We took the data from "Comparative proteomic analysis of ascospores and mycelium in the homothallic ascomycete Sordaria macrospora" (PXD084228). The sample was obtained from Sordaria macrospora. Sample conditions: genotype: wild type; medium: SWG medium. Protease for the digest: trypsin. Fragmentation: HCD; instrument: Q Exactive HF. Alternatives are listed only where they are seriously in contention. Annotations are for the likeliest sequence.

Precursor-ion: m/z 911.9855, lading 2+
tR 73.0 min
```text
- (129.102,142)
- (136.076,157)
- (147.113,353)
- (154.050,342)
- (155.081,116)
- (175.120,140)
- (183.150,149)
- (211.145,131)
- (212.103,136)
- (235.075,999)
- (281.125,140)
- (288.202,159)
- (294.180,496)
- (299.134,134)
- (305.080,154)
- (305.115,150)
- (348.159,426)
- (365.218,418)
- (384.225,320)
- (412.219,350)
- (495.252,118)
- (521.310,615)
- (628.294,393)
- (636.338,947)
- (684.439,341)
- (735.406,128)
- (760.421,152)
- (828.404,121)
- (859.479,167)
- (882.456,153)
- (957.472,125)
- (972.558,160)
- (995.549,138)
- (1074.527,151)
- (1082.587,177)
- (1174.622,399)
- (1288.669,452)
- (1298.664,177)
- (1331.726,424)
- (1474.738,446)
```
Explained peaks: {"y1 +K": 147.113, "y2 +F": 294.180, "y3 +A": 365.218, "y5 +GV": 521.310, "y6 +N[+0.9840]": 636.338, "y7 +V": 735.406, "y8 +F": 882.456, "y9 +L": 995.549, "y10 +S": 1082.587, "y12 +TD": 1298.664, "b2 +IP": 211.145, "b5 +GGS": 412.219, "b9": 828.404, "y1-H2O": 129.102, "a2": 183.150, "a5": 384.225, "PGG internal": 212.103, "PGGS internal": 299.134}
Leading candidate: IPGGSLTDSLFVN[+0.9840]GVAFK
Match confidence: 99%
Other contenders: none
PTMs: deamidation on N13; Molecular formula: C84H131N19O26; Theoretical neutral mass: 1821.9513 Da; Explained intensity: 45%; Protein match: T-complex protein 1 subunit eta (SMACR_06061, A0A8S8ZLD2); Position in protein: 202-219; Protein's organism: Sordaria macrospora